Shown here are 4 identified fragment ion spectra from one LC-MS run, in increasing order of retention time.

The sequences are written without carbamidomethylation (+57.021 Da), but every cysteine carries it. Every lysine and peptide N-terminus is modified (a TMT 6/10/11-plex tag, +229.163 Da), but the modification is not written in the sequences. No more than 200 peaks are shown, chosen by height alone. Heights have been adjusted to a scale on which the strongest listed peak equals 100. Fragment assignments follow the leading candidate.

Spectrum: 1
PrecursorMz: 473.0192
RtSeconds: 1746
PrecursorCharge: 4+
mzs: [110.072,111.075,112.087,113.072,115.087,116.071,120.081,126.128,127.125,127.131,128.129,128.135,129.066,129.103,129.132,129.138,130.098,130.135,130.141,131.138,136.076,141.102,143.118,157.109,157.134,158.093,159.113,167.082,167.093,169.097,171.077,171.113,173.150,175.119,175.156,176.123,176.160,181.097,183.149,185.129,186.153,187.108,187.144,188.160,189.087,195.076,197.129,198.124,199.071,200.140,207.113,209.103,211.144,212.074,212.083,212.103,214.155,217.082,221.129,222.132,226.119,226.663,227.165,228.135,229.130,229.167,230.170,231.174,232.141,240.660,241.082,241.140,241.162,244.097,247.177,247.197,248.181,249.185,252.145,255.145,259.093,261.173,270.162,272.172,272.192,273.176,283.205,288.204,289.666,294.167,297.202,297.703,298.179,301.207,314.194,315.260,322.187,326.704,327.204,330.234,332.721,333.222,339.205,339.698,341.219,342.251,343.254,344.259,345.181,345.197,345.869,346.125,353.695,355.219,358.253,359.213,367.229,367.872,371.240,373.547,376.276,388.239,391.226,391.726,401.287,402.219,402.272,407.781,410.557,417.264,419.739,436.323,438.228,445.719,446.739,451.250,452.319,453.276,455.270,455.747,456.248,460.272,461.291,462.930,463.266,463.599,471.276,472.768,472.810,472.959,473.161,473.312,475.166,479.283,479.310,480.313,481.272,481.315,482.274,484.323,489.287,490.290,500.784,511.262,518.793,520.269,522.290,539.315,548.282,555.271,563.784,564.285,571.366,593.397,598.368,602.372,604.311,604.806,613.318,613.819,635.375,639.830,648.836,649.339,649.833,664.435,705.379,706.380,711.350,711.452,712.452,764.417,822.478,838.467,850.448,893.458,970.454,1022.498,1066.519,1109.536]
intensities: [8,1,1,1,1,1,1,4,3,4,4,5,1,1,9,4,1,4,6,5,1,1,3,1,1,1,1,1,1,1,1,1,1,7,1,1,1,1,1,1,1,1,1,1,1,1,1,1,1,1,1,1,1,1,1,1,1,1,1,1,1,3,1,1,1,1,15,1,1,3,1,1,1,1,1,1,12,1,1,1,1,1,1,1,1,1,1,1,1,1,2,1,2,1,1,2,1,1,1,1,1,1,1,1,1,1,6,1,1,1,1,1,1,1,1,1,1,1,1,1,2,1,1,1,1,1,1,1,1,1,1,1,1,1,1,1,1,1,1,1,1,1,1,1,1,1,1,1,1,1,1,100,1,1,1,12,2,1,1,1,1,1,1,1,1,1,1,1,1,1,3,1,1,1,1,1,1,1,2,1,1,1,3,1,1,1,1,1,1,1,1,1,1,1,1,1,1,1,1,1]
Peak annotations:
110.07 → imm H
111.08 → imm H iso1
112.09 → imm R-NH3
126.13 → tag reporter
127.13 → tag reporter
127.13 → tag reporter
128.13 → tag reporter
128.14 → tag reporter
129.13 → tag reporter
129.14 → tag reporter
130.14 → tag reporter
130.14 → tag reporter
131.14 → tag reporter
143.12 → int. AV-CO
157.11 → y1-H2O+
157.13 → int. LA-CO
158.09 → y1-NH3+
159.11 → int. VS-CO
169.10 → int. VS-H2O
171.11 → int. AV
175.12 → y1+
176.12 → y1+ iso1
185.13 → int. LA
187.11 → int. VS
189.09 → int. SE-CO
199.07 → int. SE-H2O
209.10 → int. AH
217.08 → int. SE
230.17 → intact tag
231.17 → intact tag iso1
240.66 → b2++
241.08 → int. EE-H2O
241.16 → b2++ iso1
259.09 → int. EE
270.16 → y4++
294.17 → int. HR
297.20 → b3++
297.70 → b3++ iso1
314.19 → y2-NH3+
315.26 → a1+
322.19 → int. HLA
326.70 → y5++
327.20 → y5++ iso1
332.72 → b4++
333.22 → b4++ iso1
343.25 → b1+
344.26 → b1+ iso1
346.13 → int. SEE
391.23 → y6++
391.73 → y6++ iso1
446.74 → y7-H2O++
451.25 → y3-NH3+
452.32 → a2+
455.75 → y7++
456.25 → y7++ iso1
475.17 → int. SEEE
480.31 → b2+
481.32 → b2+ iso1
511.26 → y8-H2O++
520.27 → y8++
522.29 → y4-NH3+
539.32 → y4+
555.27 → y9-NH3++
563.78 → y9++
564.29 → y9++ iso1
593.40 → b3+
604.31 → y10-H2O++
613.32 → y10++
613.82 → y10++ iso1
635.38 → y5-NH3+
639.83 → y11-H2O++
648.84 → y11++
649.34 → y11++ iso1
664.44 → b4+
705.38 → y12++
764.42 → y6-NH3+
893.46 → y7-NH3+
1022.50 → y8-NH3+
1109.54 → y9-NH3+
Proposed sequence: IHLAVSEEELAHRR
Estimated probability: 99%
PTMs: only the fixed ones; Elemental formula: C79[13C]4H138N25[15N]O24; Precursor mass error: -0.3 ppm; Protein: Dihydroxy-acid dehydratase (ilvD, Q31QL1); Location: 557-570

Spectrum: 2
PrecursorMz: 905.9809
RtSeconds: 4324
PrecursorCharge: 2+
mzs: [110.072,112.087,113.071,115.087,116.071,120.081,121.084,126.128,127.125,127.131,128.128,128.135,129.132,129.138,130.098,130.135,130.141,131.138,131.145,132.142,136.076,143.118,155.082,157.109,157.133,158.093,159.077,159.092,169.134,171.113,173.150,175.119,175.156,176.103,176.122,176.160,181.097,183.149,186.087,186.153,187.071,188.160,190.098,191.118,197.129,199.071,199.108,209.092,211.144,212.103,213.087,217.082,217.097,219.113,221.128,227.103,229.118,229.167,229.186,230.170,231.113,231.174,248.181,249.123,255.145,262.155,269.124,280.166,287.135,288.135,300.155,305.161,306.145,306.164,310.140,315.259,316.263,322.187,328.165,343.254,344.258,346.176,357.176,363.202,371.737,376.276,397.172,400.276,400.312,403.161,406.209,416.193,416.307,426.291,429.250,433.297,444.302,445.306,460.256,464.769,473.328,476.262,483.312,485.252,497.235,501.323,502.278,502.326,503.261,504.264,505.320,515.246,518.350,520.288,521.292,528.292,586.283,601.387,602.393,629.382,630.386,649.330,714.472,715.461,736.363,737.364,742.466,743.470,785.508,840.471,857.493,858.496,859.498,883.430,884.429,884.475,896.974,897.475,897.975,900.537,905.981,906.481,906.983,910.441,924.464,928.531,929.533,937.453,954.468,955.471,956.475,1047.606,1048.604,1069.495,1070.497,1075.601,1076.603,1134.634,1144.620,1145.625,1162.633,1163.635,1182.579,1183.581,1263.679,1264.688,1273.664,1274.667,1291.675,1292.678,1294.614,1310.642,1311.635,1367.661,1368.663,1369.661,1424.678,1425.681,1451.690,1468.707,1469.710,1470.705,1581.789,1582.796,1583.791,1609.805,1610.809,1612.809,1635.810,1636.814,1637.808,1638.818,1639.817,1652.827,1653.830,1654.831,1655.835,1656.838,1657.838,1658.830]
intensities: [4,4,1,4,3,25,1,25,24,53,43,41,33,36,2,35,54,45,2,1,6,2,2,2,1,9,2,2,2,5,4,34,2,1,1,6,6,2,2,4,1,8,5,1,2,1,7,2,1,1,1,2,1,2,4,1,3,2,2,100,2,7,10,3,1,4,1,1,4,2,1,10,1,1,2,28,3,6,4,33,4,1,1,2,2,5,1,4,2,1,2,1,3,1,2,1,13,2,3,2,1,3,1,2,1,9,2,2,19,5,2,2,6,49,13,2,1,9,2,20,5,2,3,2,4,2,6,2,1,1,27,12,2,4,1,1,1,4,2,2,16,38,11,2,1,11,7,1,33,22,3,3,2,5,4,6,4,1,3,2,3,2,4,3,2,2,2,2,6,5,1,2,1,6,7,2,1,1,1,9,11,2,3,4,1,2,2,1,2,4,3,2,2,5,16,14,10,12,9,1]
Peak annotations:
112.09 → imm R-NH3
120.08 → imm F
121.08 → imm F iso1
126.13 → tag reporter
127.13 → tag reporter
127.13 → tag reporter
128.13 → tag reporter
128.14 → tag reporter
129.13 → tag reporter
129.14 → tag reporter
130.14 → tag reporter
130.14 → tag reporter
131.14 → tag reporter
131.15 → tag reporter
132.14 → tag reporter iso1
157.11 → y1-H2O+
158.09 → y1-NH3+
159.08 → int. TG
171.11 → int. PT-CO
175.12 → y1+
176.12 → y1+ iso1
181.10 → int. PT-H2O
186.09 → int. GQ
187.07 → int. DA
191.12 → int. AF-CO
199.07 → int. SE-H2O
199.11 → int. PT
209.09 → int. EP-H2O
217.08 → int. SE
219.11 → int. AF
221.13 → int. TF-CO
227.10 → int. EP
229.12 → int. LD
230.17 → intact tag
231.11 → int. TF-H2O
231.17 → intact tag iso1
249.12 → int. TF
269.12 → int. TGQ-H2O
287.14 → int. TGQ
288.14 → int. AFS-H2O
300.16 → int. LDA
305.16 → y2-NH3+
306.15 → int. AFS
306.16 → y2-NH3+ iso1
315.26 → a1+
316.26 → a1+ iso1
322.19 → y2+
328.17 → int. PTF-H2O
343.25 → b1+
344.26 → b1+ iso1
346.18 → int. PTF
357.18 → int. QLD
406.21 → y3-NH3+
416.31 → a2+
426.29 → b2-H2O+
444.30 → b2+
445.31 → b2+ iso1
473.33 → a3+
483.31 → b3-H2O+
501.32 → b3+
502.28 → y4-H2O+
502.33 → b3+ iso1
503.26 → y4-NH3+
504.26 → y4-NH3+ iso1
520.29 → y4+
521.29 → y4+ iso1
601.39 → a4+
602.39 → a4+ iso1
629.38 → b4+
630.39 → b4+ iso1
649.33 → y5+
714.47 → a5+
736.36 → y6+
737.36 → y6+ iso1
742.47 → b5+
743.47 → b5+ iso1
840.47 → b6-NH3+
857.49 → b6+
858.50 → b6+ iso1
859.50 → b6+ iso2
883.43 → y7+
884.43 → y7+ iso1
896.97 → p-H2O++
897.48 → p-NH3++
897.98 → p-NH3++ iso1
900.54 → a7+
905.98 → p++
928.53 → b7+
929.53 → b7+ iso1
954.47 → y8+
955.47 → y8+ iso1
956.48 → y8+ iso2
1047.61 → a8+
1048.60 → a8+ iso1
1069.50 → y9+
1070.50 → y9+ iso1
1075.60 → b8+
1076.60 → b8+ iso1
1134.63 → a9+
1144.62 → b9-H2O+
1145.63 → b9-H2O+ iso1
1162.63 → b9+
1163.64 → b9+ iso1
1182.58 → y10+
1183.58 → y10+ iso1
1263.68 → a10+
1264.69 → a10+ iso1
1273.66 → b10-H2O+
1274.67 → b10-H2O+ iso1
1291.68 → b10+
1292.68 → b10+ iso1
1310.64 → y11+
1311.64 → y11+ iso1
1367.66 → y12+
1368.66 → y12+ iso1
1369.66 → y12+ iso2
1451.69 → y13-NH3+
1468.71 → y13+
1469.71 → y13+ iso1
1470.71 → y13+ iso2
Proposed sequence: LTGQLDAFSEPTFR
Estimated probability: 99%
PTMs: only the fixed ones; Elemental formula: C79[13C]4H128N19[15N]O25; Precursor mass error: +0.5 ppm; Protein: Anti-sigma factor antagonist (Synpcc7942_2121, Q31LB8); Location: 34-47

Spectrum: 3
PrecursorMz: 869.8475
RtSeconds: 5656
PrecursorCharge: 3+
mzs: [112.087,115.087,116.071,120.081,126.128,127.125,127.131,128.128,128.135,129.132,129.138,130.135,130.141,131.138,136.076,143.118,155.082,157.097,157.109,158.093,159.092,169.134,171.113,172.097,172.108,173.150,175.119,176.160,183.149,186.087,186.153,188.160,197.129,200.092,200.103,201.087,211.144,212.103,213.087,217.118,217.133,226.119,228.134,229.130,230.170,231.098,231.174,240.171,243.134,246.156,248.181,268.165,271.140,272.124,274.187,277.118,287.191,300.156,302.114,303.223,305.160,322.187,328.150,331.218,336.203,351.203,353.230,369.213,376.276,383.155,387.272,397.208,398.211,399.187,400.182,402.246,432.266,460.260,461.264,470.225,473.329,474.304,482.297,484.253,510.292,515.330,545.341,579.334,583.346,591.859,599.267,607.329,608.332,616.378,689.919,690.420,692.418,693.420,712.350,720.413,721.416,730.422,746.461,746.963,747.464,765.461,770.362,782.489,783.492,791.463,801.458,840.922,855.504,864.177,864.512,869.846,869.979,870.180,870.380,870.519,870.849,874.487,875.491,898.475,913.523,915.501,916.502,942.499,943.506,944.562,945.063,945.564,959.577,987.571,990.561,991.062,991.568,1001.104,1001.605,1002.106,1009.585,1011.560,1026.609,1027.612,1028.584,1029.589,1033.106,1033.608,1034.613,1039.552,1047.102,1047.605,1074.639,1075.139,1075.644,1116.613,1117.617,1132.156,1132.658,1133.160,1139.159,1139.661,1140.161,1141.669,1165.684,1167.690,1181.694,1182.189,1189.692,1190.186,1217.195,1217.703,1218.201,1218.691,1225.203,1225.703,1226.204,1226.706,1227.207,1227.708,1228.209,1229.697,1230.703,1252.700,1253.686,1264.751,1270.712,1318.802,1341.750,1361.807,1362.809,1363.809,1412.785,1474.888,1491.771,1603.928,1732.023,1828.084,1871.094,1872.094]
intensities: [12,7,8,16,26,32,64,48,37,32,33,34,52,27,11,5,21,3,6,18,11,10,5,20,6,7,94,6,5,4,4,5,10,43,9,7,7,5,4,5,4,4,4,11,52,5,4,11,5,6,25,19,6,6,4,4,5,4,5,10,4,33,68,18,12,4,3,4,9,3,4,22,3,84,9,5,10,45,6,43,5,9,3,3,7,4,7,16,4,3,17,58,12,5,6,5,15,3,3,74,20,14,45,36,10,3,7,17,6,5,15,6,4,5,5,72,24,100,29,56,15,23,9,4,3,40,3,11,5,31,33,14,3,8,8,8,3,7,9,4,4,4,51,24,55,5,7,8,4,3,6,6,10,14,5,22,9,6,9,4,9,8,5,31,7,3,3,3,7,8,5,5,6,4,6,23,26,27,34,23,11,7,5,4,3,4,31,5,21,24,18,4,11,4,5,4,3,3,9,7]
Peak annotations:
112.09 → imm R-NH3
120.08 → imm F
126.13 → tag reporter
127.13 → tag reporter
127.13 → tag reporter
128.13 → tag reporter
128.14 → tag reporter
129.13 → tag reporter
129.14 → tag reporter
130.14 → tag reporter
130.14 → tag reporter
131.14 → tag reporter
143.12 → int. GI-CO
155.08 → int. PG
157.10 → int. GV
157.11 → y1-H2O+
158.09 → y1-NH3+
169.13 → int. PV-CO
171.11 → int. GI
175.12 → y1+
183.15 → int. LP-CO
197.13 → int. PV
211.14 → int. LP
228.13 → int. GVA
229.13 → y2-NH3+
230.17 → intact tag
231.17 → intact tag iso1
243.13 → int. IE
246.16 → y2+
268.17 → int. LPG
277.12 → int. EF
300.16 → int. GIE
303.22 → a1+
331.22 → b1+
353.23 → int. PVR
397.21 → int. PGIE
398.21 → int. PGIE iso1
402.25 → y4+
432.27 → a2+
460.26 → b2+
461.26 → b2+ iso1
510.29 → int. PGIEL
515.33 → y5+
579.33 → a3+
583.35 → y11-NH3++
591.86 → y11++
607.33 → b3+
608.33 → b3+ iso1
689.92 → y13++
690.42 → y13++ iso1
692.42 → a4+
693.42 → a4+ iso1
720.41 → b4+
721.42 → b4+ iso1
746.46 → y14++
746.96 → y14++ iso1
747.46 → y14++ iso2
765.46 → y8-NH3+
782.49 → y8+
783.49 → y8+ iso1
791.46 → b12++
864.18 → p-NH3+++
864.51 → p-NH3+++ iso1
869.85 → p+++
870.18 → p+++ iso1
870.52 → p+++ iso2
870.85 → p+++ iso3
874.49 → b6+
875.49 → b6+ iso1
913.52 → b14++
944.56 → y18++
945.06 → y18++ iso1
945.56 → y18++ iso2
959.58 → a7+
987.57 → b7+
990.56 → b16++
991.06 → b16++ iso1
991.57 → b16++ iso2
1001.10 → y19++
1001.61 → y19++ iso1
1002.11 → y19++ iso2
1009.59 → y10-NH3+
1026.61 → y10+
1027.61 → y10+ iso1
1047.10 → b17++
1047.61 → b17++ iso1
1074.64 → y20++
1075.14 → y20++ iso1
1075.64 → y20++ iso2
1116.61 → b8+
1117.62 → b8+ iso1
1132.16 → b19++
1132.66 → b19++ iso1
1133.16 → b19++ iso2
1139.16 → y21++
1139.66 → y21++ iso1
1140.16 → y21++ iso2
1165.68 → y11-NH3+
1181.69 → b20++
1182.19 → b20++ iso1
1229.70 → b9+
1230.70 → b9+ iso1
1264.75 → y12-NH3+
1361.81 → y13-NH3+
1362.81 → y13-NH3+ iso1
1363.81 → y13-NH3+ iso2
1474.89 → y14-NH3+
1603.93 → y15-NH3+
1871.09 → y18-NH3+
1872.09 → y18-NH3+ iso1
Proposed sequence: TEFLPGIELPVRPFPGILGVAR
Estimated probability: 99%
PTMs: only the fixed ones; Elemental formula: C121[13C]4H200N29[15N]O30; Precursor mass error: +2.1 ppm

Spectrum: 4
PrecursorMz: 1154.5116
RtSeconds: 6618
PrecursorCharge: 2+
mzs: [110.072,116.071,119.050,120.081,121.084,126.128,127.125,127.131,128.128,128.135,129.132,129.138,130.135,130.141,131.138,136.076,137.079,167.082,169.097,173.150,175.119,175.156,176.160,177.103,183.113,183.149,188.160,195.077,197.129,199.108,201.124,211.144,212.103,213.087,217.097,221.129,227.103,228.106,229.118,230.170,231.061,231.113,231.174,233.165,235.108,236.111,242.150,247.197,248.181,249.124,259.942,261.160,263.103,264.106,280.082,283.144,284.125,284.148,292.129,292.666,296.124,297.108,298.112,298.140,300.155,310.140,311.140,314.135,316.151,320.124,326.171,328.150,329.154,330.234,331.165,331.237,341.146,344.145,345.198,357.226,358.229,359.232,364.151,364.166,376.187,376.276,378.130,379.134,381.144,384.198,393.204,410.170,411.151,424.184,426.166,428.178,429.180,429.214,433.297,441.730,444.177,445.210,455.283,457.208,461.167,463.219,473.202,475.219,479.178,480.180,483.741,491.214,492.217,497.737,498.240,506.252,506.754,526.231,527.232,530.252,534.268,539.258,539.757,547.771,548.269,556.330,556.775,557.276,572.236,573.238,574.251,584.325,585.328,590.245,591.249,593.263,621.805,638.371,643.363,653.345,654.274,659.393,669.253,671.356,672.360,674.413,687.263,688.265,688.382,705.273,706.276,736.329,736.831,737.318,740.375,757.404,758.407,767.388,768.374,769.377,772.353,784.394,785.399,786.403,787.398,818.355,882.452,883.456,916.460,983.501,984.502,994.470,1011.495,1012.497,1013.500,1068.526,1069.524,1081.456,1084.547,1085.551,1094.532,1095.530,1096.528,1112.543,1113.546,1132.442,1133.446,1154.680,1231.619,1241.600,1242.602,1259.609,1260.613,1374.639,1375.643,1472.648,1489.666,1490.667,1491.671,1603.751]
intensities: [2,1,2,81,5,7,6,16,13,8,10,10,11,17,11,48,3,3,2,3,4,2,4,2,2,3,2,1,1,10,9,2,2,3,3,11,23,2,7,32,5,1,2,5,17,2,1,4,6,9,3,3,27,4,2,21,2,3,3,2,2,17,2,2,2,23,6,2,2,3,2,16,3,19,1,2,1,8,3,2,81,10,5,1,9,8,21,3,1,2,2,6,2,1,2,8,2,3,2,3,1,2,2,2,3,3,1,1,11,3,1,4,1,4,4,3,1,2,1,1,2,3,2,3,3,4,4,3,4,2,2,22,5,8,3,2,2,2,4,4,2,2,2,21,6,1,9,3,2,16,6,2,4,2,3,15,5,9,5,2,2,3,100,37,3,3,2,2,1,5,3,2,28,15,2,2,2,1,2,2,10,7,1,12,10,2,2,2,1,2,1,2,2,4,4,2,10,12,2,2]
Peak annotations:
120.08 → imm F
121.08 → imm F iso1
126.13 → tag reporter
127.13 → tag reporter
127.13 → tag reporter
128.13 → tag reporter
128.14 → tag reporter
129.13 → tag reporter
129.14 → tag reporter
130.14 → tag reporter
130.14 → tag reporter
131.14 → tag reporter
136.08 → imm Y
137.08 → imm Y iso1
199.11 → int. PE-CO
201.12 → int. DL-CO
212.10 → int. NP
221.13 → int. TF-CO
227.10 → int. PE
228.11 → int. PE iso1
229.12 → int. DL
230.17 → intact tag
231.06 → int. DD
231.11 → int. TF-H2O
231.17 → intact tag iso1
233.17 → int. LF-CO
235.11 → int. FD-CO
236.11 → int. FD-CO iso1
249.12 → int. TF
261.16 → int. LF
263.10 → int. FD
264.11 → int. FD iso1
283.14 → int. FY-CO
284.15 → int. FY-CO iso1
296.12 → int. PES-H2O
297.11 → y2+
298.11 → y2+ iso1
310.14 → int. PET-H2O
311.14 → int. FY
314.14 → int. PES
328.15 → int. PET
329.15 → int. PET iso1
330.23 → a1+
331.24 → a1+ iso1
341.15 → int. NPE
344.15 → int. DDL
358.23 → b1+
359.23 → b1+ iso1
364.15 → int. TFD
376.19 → int. DLF
378.13 → int. FDD
379.13 → int. FDD iso1
410.17 → int. FDF
426.17 → y3-H2O+
428.18 → int. PESN
429.18 → int. PESN iso1
444.18 → y3+
455.28 → b2+
475.22 → int. PETF
479.18 → int. TFDD
480.18 → int. TFDD iso1
491.21 → int. FDDL
492.22 → int. FDDL iso1
556.33 → a3+
573.24 → int. FDFY
584.33 → b3+
585.33 → b3+ iso1
590.25 → int. PETFD
591.25 → int. PETFD iso1
643.36 → a4+
653.35 → b4-H2O+
654.27 → int. PESNPE
671.36 → b4+
672.36 → b4+ iso1
705.27 → int. PETFDD
706.28 → int. PETFDD iso1
757.40 → a5+
758.41 → a5+ iso1
767.39 → b5-H2O+
768.37 → b5-NH3+
769.38 → b5-NH3+ iso1
785.40 → b5+
786.40 → b5+ iso1
882.45 → b6+
883.46 → b6+ iso1
983.50 → a7+
984.50 → a7+ iso1
994.47 → b7-NH3+
1011.50 → b7+
1012.50 → b7+ iso1
1013.50 → b7+ iso2
1084.55 → a8+
1085.55 → a8+ iso1
1094.53 → b8-H2O+
1095.53 → b8-H2O+ iso1
1096.53 → b8-H2O+ iso2
1112.54 → b8+
1113.55 → b8+ iso1
1231.62 → a9+
1241.60 → b9-H2O+
1242.60 → b9-H2O+ iso1
1259.61 → b9+
1260.61 → b9+ iso1
1374.64 → b10+
1375.64 → b10+ iso1
1472.65 → b11-NH3+
1489.67 → b11+
1490.67 → b11+ iso1
1491.67 → b11+ iso2
Proposed sequence: QPESNPETFDDLFDFYD
Estimated probability: 99%
PTMs: only the fixed ones; Elemental formula: C102[13C]4H143N20[15N]O37; Precursor mass error: +1.2 ppm; Protein: FHA domain containing protein (Synpcc7942_2050, Q31LI9); Location: 471-487

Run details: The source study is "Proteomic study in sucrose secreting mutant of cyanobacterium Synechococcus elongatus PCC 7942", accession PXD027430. The origin of the sample is Synechococcus elongatus PCC 7942 = FACHB-805. Sample conditions: strain: PCC 7942. Proteolysis: trypsin. The spectra were recorded on Q Exactive HF.